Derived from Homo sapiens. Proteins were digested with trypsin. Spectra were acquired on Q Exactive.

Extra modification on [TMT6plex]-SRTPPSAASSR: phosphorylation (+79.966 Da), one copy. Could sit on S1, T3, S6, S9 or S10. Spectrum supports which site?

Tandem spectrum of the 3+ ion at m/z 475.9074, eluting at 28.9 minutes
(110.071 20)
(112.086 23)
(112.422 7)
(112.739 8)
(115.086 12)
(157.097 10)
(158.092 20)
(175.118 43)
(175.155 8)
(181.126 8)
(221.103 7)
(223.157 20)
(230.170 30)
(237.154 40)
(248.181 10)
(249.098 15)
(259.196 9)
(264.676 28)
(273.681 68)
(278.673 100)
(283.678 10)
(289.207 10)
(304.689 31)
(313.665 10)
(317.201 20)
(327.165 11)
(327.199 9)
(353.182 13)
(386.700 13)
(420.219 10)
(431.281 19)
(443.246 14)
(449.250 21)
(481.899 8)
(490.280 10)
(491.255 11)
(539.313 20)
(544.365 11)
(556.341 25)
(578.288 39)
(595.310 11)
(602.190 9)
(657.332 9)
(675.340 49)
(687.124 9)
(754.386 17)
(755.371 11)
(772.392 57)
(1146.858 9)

For b2 2+ at 237.154 and b1 at 317.201, T3 gives a match and placement on S1 gives none. The signal assigned to y6 at 578.288, y7 at 675.340 and y8 at 772.392 is compatible with T3 and not with S6. It is T3, and not S9, that fits y6 at 578.288, y7 at 675.340 and y8 at 772.392. With the modification at T3, the peptide reads [TMT6plex]-SRT[Phospho]PPSAASSR.

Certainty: 99%
Fragment ions:
ion	m/z
b3-H3PO4 2+	278.673
y8	772.392
y7	675.340
y1	175.118
b2 2+	237.154
y6	578.288
cleaved tag	230.170
b3-H3PO4	556.341
imm R-NH3	112.086
b1	317.201
y1-NH3	158.092
y8-H2O	754.386
p-H3PO4 3+	443.246
y8 2+	386.700
int(PPSA)	353.182
int(PSAA)	327.165
y8-NH3	755.371
y5	491.255
y4	420.219
a1	289.207
b8-H3PO4 2+	490.280
b4-H3PO4 2+	327.199
y7-H2O	657.332